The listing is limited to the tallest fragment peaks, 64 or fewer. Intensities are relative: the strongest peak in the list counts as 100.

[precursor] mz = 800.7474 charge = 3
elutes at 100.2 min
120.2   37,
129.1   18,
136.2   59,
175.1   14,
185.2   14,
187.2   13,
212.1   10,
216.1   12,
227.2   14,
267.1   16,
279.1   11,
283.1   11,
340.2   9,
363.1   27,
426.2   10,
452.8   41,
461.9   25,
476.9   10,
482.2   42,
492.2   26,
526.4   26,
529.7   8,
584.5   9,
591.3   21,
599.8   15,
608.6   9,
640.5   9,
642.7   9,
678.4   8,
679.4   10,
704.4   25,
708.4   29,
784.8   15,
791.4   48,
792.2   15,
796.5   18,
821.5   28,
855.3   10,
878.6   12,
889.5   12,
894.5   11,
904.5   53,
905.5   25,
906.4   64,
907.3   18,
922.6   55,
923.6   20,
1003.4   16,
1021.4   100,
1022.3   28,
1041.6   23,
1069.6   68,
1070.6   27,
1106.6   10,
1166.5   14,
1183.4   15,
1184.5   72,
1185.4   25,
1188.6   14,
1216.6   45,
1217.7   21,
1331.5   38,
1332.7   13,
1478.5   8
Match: LRIVPELTFFYDN(deam)SLVEGMR, probability 0.98
Modifications: deamidation on N13; Elemental formula: C110H170N26O32S; Calculated mass: 2399.2195 Da; Error: +0.4 ppm; Backbone bonds with an ion: 14 of 19
Assigned peaks: imm F (120.2), imm Y (136.2), y1 (175.1), y3 (363.1), b8²⁺ (461.9), b4 (482.2), y4 (492.2), y5 (591.3), b10-H2O²⁺ (599.8), y6 (704.4), b6 (708.4), y7 (791.4), y7 M+1 (792.2), b13-H2O²⁺ (796.5), b7 (821.5), y8-NH3 (889.5), a8 (894.5), b8-H2O (904.5), y8 (906.4), y8 M+1 (907.3), b8 (922.6), b8 M+1 (923.6), y9-H2O (1003.4), y9 (1021.4), y9 M+1 (1022.3), a9 (1041.6), b9 (1069.6), b9 M+1 (1070.6), y10-H2O (1166.5), y10 (1184.5), y10 M+1 (1185.4), b10 (1216.6), b10 M+1 (1217.7), y11 (1331.5), y11 M+1 (1332.7), y12 (1478.5)

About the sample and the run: Peptides were generated by digestion with trypsin. Which instrument and fragmentation? Orbitrap Fusion and HCD. Expect fragment mass errors of up to 0.5 m/z.